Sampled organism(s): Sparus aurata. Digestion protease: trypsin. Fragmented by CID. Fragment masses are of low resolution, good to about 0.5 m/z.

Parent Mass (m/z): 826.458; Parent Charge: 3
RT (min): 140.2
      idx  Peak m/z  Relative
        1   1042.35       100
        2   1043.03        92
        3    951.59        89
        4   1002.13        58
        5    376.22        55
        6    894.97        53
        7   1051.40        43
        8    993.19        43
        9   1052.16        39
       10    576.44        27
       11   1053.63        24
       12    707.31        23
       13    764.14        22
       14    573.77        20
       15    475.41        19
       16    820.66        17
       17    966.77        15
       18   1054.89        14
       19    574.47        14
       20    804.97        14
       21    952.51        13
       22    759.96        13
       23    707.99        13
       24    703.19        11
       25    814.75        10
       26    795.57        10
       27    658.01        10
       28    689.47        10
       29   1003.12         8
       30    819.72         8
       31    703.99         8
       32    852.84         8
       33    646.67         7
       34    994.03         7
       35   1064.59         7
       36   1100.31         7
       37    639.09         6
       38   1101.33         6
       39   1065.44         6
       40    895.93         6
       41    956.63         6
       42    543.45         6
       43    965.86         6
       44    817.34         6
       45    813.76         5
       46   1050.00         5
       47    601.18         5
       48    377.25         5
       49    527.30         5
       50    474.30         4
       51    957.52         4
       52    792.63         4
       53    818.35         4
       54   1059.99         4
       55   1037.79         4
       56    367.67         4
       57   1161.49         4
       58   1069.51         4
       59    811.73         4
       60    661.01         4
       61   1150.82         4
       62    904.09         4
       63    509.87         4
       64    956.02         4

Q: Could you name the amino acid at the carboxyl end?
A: K (lysine).

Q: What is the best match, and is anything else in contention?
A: [TMT6plex]-LVDHVYDDQVIDFLTVK[TMT6plex]
Confidence: 99%

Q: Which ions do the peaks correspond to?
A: 376.22: y1, 377.25: y1 isotope, 475.41: y2, 576.44: y3, 646.67: y9++, 658.01: b9++, 689.47: y4, 707.31: b10++, 764.14: b11++, 820.66: p-H2O+++, 894.97: b13++, 951.59: y6, 952.51: y6 isotope, 956.63: b6, 957.52: b6 isotope, 993.19: b15-H2O++, 1002.13: b15++, 1051.40: b16++, 1053.63: b7-H2O, 1064.59: y7, 1065.44: y7 isotope